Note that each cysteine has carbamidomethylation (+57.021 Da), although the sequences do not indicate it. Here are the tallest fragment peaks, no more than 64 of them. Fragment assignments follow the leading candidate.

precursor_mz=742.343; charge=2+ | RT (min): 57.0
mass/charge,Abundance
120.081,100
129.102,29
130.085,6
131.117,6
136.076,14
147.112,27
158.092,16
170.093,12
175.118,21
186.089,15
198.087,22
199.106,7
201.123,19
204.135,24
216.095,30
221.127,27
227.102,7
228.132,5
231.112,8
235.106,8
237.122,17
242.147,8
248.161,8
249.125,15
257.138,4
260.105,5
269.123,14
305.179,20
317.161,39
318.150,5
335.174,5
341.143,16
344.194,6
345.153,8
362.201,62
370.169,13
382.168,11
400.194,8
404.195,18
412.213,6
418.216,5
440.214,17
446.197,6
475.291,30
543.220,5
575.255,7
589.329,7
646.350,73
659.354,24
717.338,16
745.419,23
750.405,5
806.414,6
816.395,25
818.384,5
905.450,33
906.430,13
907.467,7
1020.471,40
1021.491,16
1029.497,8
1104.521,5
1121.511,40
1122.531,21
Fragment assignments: 147.112 (y1) | 204.135 (y2) | 305.179 (y3) | 362.201 (y4) | 475.291 (y5) | 589.329 (y6) | 646.350 (y7) | 745.419 (y8) | 905.450 (y9) | 1020.471 (y10) | 1121.511 (y11) | 216.095 (b3) | 129.102 (y1-H2O) | 130.085 (y1-NH3) | 344.194 (y4-H2O) | 198.087 (b3-H2O) | 345.153 (b4-H2O) | 446.197 (b5-H2O) | 221.127 (int TF-CO) | 228.132 (int NI) | 231.112 (int TF-H2O) | 249.125 (int TF) | 260.105 (int CV) | 120.081 (immonium F)
Peptide: GGTFTDCVGNIGTGK
Match probability: 0.99
Chemical formula: C61H98N18O23S | Calculated mass: 1482.6773 Da | Bonds covered: 12 of 14 | Protein: 5-oxoprolinase (OXP1, P28273) | Observed mass: 1482.671 Da | Residues the ladder does not order: G1-T3

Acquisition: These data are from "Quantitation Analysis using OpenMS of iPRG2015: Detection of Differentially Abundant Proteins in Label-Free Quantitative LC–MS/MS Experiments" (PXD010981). Taxonomy: Saccharomyces cerevisiae. The sample: strain: S288c (ATCC 204508); material: tryptic digest of whole cells with spiked-in protein digests; spike-in mixture: sample 1. The protein sample was treated with trypsin for digestion. Spectra from Q Exactive, fragmentation method HCD.